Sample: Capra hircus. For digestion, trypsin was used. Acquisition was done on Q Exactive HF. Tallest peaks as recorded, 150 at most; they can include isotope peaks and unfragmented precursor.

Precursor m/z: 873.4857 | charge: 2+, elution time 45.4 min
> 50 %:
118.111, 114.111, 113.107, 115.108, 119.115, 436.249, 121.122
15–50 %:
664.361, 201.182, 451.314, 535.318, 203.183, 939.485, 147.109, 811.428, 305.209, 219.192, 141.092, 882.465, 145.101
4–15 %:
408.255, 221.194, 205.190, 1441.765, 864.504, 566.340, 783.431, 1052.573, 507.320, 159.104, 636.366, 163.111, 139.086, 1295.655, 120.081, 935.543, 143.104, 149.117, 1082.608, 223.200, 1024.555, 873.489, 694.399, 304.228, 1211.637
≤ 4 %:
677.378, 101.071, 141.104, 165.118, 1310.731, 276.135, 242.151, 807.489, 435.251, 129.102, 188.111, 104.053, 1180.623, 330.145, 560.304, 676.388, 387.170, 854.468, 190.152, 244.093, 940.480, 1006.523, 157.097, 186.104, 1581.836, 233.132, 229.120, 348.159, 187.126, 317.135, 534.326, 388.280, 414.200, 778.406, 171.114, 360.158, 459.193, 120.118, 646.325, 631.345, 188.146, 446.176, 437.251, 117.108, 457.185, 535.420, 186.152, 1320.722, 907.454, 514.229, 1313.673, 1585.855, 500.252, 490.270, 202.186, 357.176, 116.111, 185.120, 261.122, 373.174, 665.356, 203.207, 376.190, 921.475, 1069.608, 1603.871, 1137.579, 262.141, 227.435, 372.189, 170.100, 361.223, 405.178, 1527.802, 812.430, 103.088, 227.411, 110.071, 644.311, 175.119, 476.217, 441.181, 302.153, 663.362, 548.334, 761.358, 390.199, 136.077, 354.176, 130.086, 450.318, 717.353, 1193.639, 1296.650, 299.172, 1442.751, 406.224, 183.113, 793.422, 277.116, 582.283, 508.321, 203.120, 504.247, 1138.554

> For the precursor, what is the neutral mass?
Take the m/z, subtract 1.00728, multiply what remains by 2, and you get 1744.957 Da.

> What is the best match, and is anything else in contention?
[+304.2054]-MVEFAGLQDK[+304.2054]
Assignment confidence: 99%
Could also be: none close

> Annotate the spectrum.
mz,ion
101.071,immonium Q
104.053,immonium M
113.107,reporter
114.111,reporter
115.108,reporter
116.111,reporter
117.108,reporter
118.111,reporter
119.115,reporter
120.118,reporter
121.122,reporter
171.114,internal-GL
242.151,internal-LQ
244.093,internal-QD
277.116,internal-EF
305.209,cleaved tag
357.176,internal-LQD
408.255,a1
436.249,b1
437.251,b1 isotope
451.314,y1
507.320,a2
508.321,a2 isotope
535.318,b2
548.334,y2-H2O
566.340,y2
636.366,a3
664.361,b3
676.388,y3-H2O
677.378,y3-NH3
694.399,y3
783.431,a4
793.422,b4-H2O
807.489,y4
811.428,b4
812.430,b4 isotope
854.468,a5
864.504,y5
873.489,p++
882.465,b5
921.475,b6-H2O
935.543,y6
939.485,b6
1052.573,b7
1082.608,y7
1180.623,b8
1193.639,y8-H2O
1211.637,y8
1295.655,b9
1296.650,b9 isotope
1310.731,y9

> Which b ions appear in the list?
b1, b2, b3, b4, b5, b6, b7, b8 and b9.

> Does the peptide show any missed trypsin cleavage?
Missed sites: 0.

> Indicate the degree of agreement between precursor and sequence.
Using the theoretical m/z of 873.4894, one obtains an error of -4.3 ppm.